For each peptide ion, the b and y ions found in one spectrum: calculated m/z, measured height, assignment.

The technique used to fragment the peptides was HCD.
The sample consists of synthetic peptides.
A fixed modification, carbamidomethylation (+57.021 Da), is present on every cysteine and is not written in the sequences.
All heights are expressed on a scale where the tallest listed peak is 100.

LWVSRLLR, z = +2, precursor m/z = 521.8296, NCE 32
175.119 : 100% = y1+, 288.203 : 6% = y2+, 300.171 : 59% = b2+, 322.714 : 5% = y5++, 372.248 : 6% = y6++, 399.239 : 4% = b3+, 401.287 : 9% = y3+, 465.288 : 23% = y7++,
486.271 : 3% = b4+, 642.372 : 7% = b5+, 644.420 : 8% = y5+, 743.489 : 13% = y6+, 755.456 : 12% = b6+, 868.540 : 34% = b7+

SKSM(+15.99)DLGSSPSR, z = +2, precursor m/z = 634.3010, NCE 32
175.119 : 18% = y1+, 216.134 : 84% = b2+, 303.166 : 16% = b3+, 359.204 : 21% = y3+, 446.236 : 17% = y4+, 450.202 : 3% = b4+, 483.221 : 2% = y9++, 533.268 : 20% = y5+,
565.229 : 10% = b5+, 590.289 : 100% = y6+, 590.785 : 26% = y11++, 678.313 : 3% = b6+, 703.373 : 73% = y7+, 818.400 : 62% = y8+, 965.436 : 28% = y9+, 1052.468 : 100% = y10+

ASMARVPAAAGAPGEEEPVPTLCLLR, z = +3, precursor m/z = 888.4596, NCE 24
175.119 : 6% = y1+, 288.203 : 3% = y2+, 357.192 : 2% = b7++, 401.287 : 2% = y3+, 428.229 : 2% = b9++, 436.755 : 31% = y7++, 463.747 : 4% = b10++, 492.258 : 22% = b11++,
517.255 : 2% = b5+, 527.777 : 11% = b12++, 534.815 : 12% = y9++, 561.318 : 5% = y4+, 616.324 : 11% = b6+, 669.335 : 4% = b15++, 674.402 : 3% = y5+, 733.856 : 7% = b16++,
784.413 : 5% = b8+, 798.378 : 15% = b17++, 805.416 : 86% = y14++, 840.935 : 6% = y15++, 855.451 : 8% = b9+, 869.446 : 5% = y16++, 872.502 : 47% = y7+, 896.438 : 6% = b19++,
926.488 : 9% = b10+, 983.509 : 11% = b11+, 1024.528 : 4% = y20++, 1054.546 : 100% = b12+, 1068.623 : 62% = y9+, 1197.666 : 11% = y10+, 1326.709 : 7% = y11+, 1337.663 : 4% = b15+,
1466.706 : 3% = b16+, 1595.748 : 9% = b17+, 1609.825 : 8% = y14+

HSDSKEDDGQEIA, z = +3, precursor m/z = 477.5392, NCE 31
203.139 : 30% = y2+, 225.098 : 42% = b2+, 340.125 : 20% = b3+, 342.651 : 3% = b6++, 400.164 : 22% = b7++, 427.157 : 24% = b4+, 457.678 : 27% = b8++, 486.189 : 29% = b9++,
550.218 : 76% = b10++, 555.252 : 13% = b5+, 614.739 : 100% = b11++, 671.281 : 4% = b12++, 684.295 : 8% = b6+, 799.322 : 25% = b7+, 914.349 : 16% = b8+, 971.370 : 8% = b9+,
1099.429 : 8% = b10+, 1228.471 : 6% = b11+